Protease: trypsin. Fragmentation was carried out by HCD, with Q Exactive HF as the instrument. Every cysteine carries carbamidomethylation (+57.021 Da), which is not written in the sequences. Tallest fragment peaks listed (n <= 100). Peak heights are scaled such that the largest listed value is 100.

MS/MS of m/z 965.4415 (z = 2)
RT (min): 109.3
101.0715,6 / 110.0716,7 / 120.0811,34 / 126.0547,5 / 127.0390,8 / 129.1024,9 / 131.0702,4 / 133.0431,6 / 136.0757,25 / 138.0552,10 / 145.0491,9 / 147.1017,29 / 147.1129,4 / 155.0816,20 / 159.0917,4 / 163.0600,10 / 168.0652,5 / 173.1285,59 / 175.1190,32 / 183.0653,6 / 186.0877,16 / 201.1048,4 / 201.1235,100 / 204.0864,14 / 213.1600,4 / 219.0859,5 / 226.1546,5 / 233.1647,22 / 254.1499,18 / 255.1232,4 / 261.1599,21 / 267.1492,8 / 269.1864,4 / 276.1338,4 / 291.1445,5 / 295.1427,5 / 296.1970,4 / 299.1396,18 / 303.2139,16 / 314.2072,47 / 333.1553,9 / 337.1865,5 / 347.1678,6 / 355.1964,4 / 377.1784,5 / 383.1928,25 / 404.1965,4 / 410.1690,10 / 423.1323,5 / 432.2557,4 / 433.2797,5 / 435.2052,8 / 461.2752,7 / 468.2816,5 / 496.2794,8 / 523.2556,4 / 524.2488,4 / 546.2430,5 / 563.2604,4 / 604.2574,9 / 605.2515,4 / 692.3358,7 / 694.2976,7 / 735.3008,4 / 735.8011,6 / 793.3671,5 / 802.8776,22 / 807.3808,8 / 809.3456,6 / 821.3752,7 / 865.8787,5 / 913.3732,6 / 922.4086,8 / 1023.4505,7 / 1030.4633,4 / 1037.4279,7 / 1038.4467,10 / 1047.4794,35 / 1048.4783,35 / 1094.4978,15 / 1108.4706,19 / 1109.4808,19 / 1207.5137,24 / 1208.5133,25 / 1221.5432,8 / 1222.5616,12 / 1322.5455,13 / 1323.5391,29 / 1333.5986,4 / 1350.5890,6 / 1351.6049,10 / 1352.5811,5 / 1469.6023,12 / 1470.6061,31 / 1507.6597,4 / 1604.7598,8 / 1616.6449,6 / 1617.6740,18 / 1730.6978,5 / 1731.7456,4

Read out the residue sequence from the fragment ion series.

The precursor ion at m/z 965.4415 carries charge 2+, so its neutral mass is 1928.868 Da.

y series, read from the C-terminus, beginning at water plus a proton (19.018):
y1 175.1190: +156.1012 = R
y2 303.2139: +128.0949 = K
y3 432.2557: +129.0418 = E
y5 692.3358: +260.0801 = a gap that could be E + M
y6 821.3752: +129.0394 = E
y8 1047.4794: +226.1042 = a gap that could be E + P
y9 1207.5137: +160.0343 = C(+57.02)
y10 1322.5455: +115.0318 = D
y11 1469.6023: +147.0568 = F
Last y ion to whole peptide (MH+): 460.27 = an open gap

Beginning at a proton (1.007), read the b ions from the N-terminus:
b2 201.1235: +200.1162 = a gap that could be L/I + S, or T + V
b3 314.2072: +113.0837 = L/I
b4 461.2752: +147.0680 = F
b ion 1109.4808: +648.2056 = an open gap

From these steps alone: (200.1162 Da)LFFDC(226.1042 Da)E(260.0801 Da)EKR. I and L are not distinguished.

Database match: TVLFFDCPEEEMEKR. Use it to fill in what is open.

200.1162 = TV (calculated 200.116)
226.1042 = PE (calculated 226.095)
260.0801 = EM (calculated 260.083)
Total: 1928.865 Da calculated, 1928.868 Da from the precursor.

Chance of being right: 99%
Peaks accounted for: y1 at 175.1190, y2 at 303.2139, y3 at 432.2557, y5 at 692.3358, y6 at 821.3752, y8 at 1047.4794, y8²⁺ at 524.2488, y9 at 1207.5137, y9²⁺ at 604.2574, y10 at 1322.5455, y11 at 1469.6023, y11²⁺ at 735.3008, y12 at 1616.6449, b2 at 201.1235, b3 at 314.2072, b4 at 461.2752, b9 at 1109.4808, y8-NH3 at 1030.4633, b3-H2O at 296.1970, a2 at 173.1285, a4 at 433.2797, int(FFD) at 410.1690, int(FDC) at 423.1323, int(LFFD) at 523.2556, immonium F at 120.0811, immonium C(cam) at 133.0431, y11²⁺ M+1 at 735.8011, y8 M+1 at 1048.4783, y9 M+1 at 1208.5133